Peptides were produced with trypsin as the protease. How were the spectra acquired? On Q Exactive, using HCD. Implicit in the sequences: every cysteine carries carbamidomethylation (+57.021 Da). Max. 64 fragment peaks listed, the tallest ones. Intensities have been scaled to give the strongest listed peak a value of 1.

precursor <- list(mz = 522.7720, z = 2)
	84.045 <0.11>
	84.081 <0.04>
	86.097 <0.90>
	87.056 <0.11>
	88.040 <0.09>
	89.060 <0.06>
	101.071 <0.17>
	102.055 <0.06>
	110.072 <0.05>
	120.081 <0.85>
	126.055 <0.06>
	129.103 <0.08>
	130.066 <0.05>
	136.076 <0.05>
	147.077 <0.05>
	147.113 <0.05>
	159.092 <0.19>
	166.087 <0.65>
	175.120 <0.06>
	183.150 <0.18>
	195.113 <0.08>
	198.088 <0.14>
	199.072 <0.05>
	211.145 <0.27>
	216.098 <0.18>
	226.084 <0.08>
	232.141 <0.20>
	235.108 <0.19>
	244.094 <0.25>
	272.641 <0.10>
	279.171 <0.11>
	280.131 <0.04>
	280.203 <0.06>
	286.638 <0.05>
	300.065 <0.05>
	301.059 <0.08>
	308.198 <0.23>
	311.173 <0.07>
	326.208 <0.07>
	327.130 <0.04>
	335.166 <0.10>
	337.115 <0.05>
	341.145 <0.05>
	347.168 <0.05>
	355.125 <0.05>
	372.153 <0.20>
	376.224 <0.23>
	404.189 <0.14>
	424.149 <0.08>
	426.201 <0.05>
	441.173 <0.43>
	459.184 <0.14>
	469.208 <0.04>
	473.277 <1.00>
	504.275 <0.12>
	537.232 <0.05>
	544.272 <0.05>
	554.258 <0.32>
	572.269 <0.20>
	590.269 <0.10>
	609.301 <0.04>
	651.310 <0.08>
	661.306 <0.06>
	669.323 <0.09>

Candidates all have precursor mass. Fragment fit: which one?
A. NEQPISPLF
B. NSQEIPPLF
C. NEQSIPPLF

NEQSIPPLF, labeled C. Count the b and y ions that match: 7 for A, 7 for B and 9 for C.

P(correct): 99%
Peaks accounted for: 84.045 (immonium E-H2O); 86.097 (immonium L/I); 87.056 (a1); 101.071 (immonium Q); 102.055 (immonium E); 120.081 (immonium F); 166.087 (y1); 183.150 (int IP-CO); 195.113 (int PP); 211.145 (int IP); 216.098 (a2); 226.084 (b2-H2O); 244.094 (b2); 279.171 (y2); 308.198 (int IPP); 355.125 (b3-NH3); 372.153 (b3); 376.224 (y3); 441.173 (b4-H2O); 459.184 (b4); 473.277 (y4); 544.272 (a5); 554.258 (b5-H2O); 572.269 (b5); 651.310 (b6-H2O); 669.323 (b6)